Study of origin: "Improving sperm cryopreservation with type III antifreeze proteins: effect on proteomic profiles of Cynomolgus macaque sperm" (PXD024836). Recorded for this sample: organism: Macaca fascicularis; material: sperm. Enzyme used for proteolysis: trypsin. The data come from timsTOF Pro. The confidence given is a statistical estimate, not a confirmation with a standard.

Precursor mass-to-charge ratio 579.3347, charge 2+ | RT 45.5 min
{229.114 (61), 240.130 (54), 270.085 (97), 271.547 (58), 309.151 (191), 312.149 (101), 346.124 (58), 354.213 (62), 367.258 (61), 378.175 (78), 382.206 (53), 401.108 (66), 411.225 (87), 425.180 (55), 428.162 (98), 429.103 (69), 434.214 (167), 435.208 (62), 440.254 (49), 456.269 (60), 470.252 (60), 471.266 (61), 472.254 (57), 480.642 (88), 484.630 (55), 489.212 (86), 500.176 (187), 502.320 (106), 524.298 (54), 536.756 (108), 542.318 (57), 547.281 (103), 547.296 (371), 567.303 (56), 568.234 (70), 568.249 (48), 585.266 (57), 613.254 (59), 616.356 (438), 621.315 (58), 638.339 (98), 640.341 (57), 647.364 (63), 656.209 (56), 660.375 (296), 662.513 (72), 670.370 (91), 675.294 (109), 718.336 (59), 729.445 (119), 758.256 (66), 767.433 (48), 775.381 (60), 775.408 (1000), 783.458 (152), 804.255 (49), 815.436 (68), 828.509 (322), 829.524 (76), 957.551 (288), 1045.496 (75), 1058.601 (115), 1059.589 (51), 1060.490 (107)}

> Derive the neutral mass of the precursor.
Computed: 1156.655 Da. Method: (m/z − 1.00728) × 2.

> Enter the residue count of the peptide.
A total of 10 residues.

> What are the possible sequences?
VTEVLNILEK
Confidence in the match: 99%

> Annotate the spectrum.
  312.149 b3-H2O
  411.225 b4-H2O
  502.320 y4
  524.298 b5-H2O
  542.318 b5
  616.356 y5
  638.339 b6-H2O
  729.445 y6
  828.509 y7
  957.551 y8
  1058.601 y9

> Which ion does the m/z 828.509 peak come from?
m/z 828.509 = y7; the last 7 residues (VLNILEK), charge 1+.

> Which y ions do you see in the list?
y4, y5, y6, y7, y8 and y9.

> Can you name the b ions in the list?
b5.

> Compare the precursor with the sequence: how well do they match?
Compared with the calculated m/z (579.3424), the error amounts to -13.4 ppm.